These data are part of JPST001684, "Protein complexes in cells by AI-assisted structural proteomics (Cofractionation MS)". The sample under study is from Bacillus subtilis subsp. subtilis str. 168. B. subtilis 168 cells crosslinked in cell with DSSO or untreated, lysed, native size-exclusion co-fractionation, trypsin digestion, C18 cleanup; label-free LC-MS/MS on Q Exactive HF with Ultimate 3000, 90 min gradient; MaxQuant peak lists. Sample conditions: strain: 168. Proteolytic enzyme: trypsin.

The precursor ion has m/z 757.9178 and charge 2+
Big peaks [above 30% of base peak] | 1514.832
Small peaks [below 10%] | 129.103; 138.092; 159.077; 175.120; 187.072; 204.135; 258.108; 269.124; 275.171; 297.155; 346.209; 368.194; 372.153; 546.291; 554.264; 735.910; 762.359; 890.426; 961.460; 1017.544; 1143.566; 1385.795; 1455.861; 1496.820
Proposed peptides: none found
Measured neutral mass: 1513.821 Da